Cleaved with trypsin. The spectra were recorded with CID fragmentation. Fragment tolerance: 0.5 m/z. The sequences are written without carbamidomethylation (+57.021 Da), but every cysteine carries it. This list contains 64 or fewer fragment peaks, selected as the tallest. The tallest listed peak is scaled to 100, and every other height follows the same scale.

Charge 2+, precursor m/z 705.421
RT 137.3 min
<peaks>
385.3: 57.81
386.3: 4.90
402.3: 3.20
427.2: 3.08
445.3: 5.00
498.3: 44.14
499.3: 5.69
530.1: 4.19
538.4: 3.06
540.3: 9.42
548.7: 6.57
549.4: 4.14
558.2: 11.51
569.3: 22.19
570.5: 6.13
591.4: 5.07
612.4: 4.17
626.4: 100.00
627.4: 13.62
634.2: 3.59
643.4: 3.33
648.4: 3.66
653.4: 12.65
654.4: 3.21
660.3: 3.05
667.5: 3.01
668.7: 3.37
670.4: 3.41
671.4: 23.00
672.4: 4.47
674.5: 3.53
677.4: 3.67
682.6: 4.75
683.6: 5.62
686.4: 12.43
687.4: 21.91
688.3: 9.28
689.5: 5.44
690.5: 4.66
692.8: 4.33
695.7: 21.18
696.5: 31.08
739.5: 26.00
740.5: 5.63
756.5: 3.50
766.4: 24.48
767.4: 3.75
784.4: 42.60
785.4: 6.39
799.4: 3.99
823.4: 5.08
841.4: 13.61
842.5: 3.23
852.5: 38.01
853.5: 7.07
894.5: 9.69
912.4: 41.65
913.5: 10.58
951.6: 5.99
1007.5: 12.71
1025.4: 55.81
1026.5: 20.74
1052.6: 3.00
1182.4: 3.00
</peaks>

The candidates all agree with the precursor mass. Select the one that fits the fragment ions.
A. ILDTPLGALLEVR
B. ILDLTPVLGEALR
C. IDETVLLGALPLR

Answer: C
Tally of matched b and y ions: 5 for A, 2 for B and 17 for C.

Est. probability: 99%
Labelled peaks: y6 626.4, y3 385.3, b10 1025.4, y4 498.3, b7 784.4, b9 912.4, y8 852.5, parent-18(2+) 696.5, y7 739.5, b7-18 766.4, b6 671.4, y5 569.3, b10 iso1 1026.5, y6 iso1 627.4, b8 841.4, b10-18 1007.5, b6-18 653.4, b5 558.2, b9 iso1 913.5, b9-18 894.5, b5-18 540.3, y8 iso1 853.5, b7 iso1 785.4, y5 iso1 570.5, y9 951.6, y4 iso1 499.3, y7 iso1 740.5, b8-18 823.4, y11(2+) 591.4, y3 iso1 386.3, b6 iso1 672.4, b7-18 iso1 767.4, b8 iso1 842.5, b6-18 iso1 654.4, y10 1052.6